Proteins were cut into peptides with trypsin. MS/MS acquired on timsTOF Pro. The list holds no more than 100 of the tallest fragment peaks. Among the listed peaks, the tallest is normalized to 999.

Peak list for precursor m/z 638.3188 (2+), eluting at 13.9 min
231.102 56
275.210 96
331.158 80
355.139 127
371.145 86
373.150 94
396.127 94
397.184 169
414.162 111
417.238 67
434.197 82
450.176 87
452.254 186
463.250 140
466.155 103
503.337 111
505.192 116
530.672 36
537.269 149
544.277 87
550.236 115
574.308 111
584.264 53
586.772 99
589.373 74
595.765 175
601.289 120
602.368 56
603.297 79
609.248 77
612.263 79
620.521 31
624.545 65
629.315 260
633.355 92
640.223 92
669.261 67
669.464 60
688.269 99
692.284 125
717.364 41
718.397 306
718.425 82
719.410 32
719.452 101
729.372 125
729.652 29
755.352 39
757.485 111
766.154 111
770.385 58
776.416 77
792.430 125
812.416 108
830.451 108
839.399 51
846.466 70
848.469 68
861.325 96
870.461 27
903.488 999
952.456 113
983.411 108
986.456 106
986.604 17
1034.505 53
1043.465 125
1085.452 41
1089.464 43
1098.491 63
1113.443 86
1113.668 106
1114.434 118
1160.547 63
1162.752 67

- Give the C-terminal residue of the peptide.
  Lysine (K)

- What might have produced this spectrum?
  1) EGWGQESNLKK [confident]

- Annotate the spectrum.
  - y8, 903.488
- y6, 718.397
- precursor-18^2, 629.315
- y8^2, 452.254
- b3-18, 355.139
- b9-18, 983.411
- y2, 275.210
- b3, 373.150
- y5, 589.373
- y7, 846.466
- b6-18, 669.261

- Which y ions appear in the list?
  y2, y5, y6, y7 and y8.

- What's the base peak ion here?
  The identity of the m/z 903.488 peak is y8: the last 8 residues (GQESNLKK), charge 1+.

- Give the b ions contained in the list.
  b3.

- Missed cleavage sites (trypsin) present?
  The enzyme failed to cut after K10, giving a count of 1.